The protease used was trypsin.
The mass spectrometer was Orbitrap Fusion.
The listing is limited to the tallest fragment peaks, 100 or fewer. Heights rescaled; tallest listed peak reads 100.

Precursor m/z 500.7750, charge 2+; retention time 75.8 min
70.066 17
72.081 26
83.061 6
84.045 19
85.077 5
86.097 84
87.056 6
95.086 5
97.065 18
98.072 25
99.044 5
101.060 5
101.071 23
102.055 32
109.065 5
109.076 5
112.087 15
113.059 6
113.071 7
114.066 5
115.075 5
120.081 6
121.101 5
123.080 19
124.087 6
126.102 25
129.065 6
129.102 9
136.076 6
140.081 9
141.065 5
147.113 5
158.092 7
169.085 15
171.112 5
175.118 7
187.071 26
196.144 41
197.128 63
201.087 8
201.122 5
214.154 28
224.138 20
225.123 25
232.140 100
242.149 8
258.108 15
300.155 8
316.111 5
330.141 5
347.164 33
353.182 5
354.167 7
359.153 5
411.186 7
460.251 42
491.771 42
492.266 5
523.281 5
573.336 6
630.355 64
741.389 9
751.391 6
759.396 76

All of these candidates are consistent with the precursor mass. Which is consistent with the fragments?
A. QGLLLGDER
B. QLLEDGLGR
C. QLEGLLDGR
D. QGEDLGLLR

The peptide is QLEGLLDGR (C). Matches (b and y ions) = 1 for A, 4 for B, 8 for C and 1 for D.

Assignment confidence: confident, 99%
Assignments: 84.045 is E-H2O immonium, 86.097 is L/I immonium, 101.071 is a1, 102.055 is E immonium, 112.087 is R-NH3 immonium, 158.092 is y1-NH3, 171.112 is internal GL, 175.118 is y1, 187.071 is internal EG, 214.154 is a2, 224.138 is b2-H2O, 225.123 is b2-NH3, 232.140 is y2, 242.149 is b2, 300.155 is internal LEG, 330.141 is y3-NH3, 347.164 is y3, 353.182 is b3-H2O, 354.167 is b3-NH3, 411.186 is b4-NH3, 460.251 is y4, 491.771 is precursor-H2O++, 523.281 is b5-H2O, 573.336 is y5, 630.355 is y6, 741.389 is y7-H2O, 751.391 is b7-H2O, 759.396 is y7